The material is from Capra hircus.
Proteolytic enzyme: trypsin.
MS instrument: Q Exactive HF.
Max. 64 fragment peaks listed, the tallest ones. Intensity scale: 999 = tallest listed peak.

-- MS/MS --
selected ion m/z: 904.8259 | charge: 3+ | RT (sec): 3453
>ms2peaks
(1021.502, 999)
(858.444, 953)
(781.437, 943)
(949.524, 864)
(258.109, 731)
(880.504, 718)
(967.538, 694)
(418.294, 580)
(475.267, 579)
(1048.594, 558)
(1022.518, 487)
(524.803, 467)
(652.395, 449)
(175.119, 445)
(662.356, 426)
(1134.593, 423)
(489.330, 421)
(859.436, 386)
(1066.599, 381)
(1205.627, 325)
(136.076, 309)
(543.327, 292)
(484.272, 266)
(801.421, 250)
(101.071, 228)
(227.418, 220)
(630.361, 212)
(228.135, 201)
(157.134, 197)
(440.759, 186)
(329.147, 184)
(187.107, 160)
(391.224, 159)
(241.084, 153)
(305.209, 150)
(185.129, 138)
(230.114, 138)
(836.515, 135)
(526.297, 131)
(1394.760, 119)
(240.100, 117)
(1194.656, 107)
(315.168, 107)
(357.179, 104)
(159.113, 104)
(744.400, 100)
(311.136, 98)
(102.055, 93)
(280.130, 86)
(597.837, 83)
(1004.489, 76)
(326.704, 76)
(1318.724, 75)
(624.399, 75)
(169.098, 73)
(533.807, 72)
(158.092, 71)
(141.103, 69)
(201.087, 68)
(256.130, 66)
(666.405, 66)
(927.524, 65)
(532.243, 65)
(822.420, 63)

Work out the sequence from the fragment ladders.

A neutral mass of 2711.456 Da follows from the precursor at m/z 904.8259 with charge 3+.

y ladder (C-terminus first), start = water + proton (19.018):
y1 175.119: +156.101 = R
y 543.327: +368.208 = an unassigned stretch
y 630.361: +87.034 = S
y 744.400: +114.039 = N
y 801.421: +57.021 = G
y 858.444: +57.023 = G
y 1021.502: +163.058 = Y
y 1134.593: +113.091 = L/I
y 1205.627: +71.034 = A
y 1318.724: +113.097 = L/I
Delta mass, final y ion to intact peptide (MH+): 1393.74 = an unassigned stretch

b ladder from the N-terminus, baseline proton = 1.007:
b1 418.294: +417.287 = L/I with the terminal +304.21
b2 489.330: +71.036 = A
b3 652.395: +163.065 = Y
b4 781.437: +129.042 = E
b5 880.504: +99.067 = V
b6 967.538: +87.034 = S
b7 1066.599: +99.061 = V
b8 1194.656: +128.057 = Q

The complement of y 1318.724 lies 200.09 from b 1194.656: a gap consistent with A + E

So far the sequence reads [iTRAQ8plex]-LAYEVSVQ[200.09]LALYGGNS[368.208]R, with masses in place of the unread parts. Leu and Ile weigh the same, so both are written L.

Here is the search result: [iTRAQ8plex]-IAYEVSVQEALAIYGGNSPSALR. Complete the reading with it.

200.09: EA, 200.080 by calculation
368.208: PSAL, 368.206 by calculation
The peptide's calculated mass is 2711.444 Da.

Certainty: 90%
Identified fragments: 101.071: imm. Q | 102.055: imm. E | 136.076: imm. Y | 157.134: int. AL-CO | 158.092: y1-NH3+ | 159.113: int. VS-CO | 169.098: int. VS-H2O | 175.119: y1+ | 185.129: int. AL | 187.107: int. VS | 201.087: int. EA | 228.135: int. VQ | 230.114: int. QE-CO | 240.100: int. QE-H2O | 256.130: int. PSA | 258.109: int. QE | 311.136: int. QEA-H2O | 315.168: int. SVQ | 329.147: int. QEA | 357.179: int. VQE | 418.294: b1+ | 489.330: b2+ | 526.297: y5-NH3+ | 543.327: y5+ | 624.399: a3+ | 630.361: y6+ | 652.395: b3+ | 744.400: y7+ | 781.437: b4+ | 801.421: y8+ | 858.444: y9+ | 880.504: b5+ | 949.524: b6-H2O+ | 967.538: b6+ | 1004.489: y10-NH3+ | 1021.502: y10+ | 1022.518: y20-NH3++ | 1048.594: b7-H2O+ | 1066.599: b7+ | 1134.593: y11+ | 1194.656: b8+ | 1205.627: y12+ | 1318.724: y13+ | 1394.760: b10+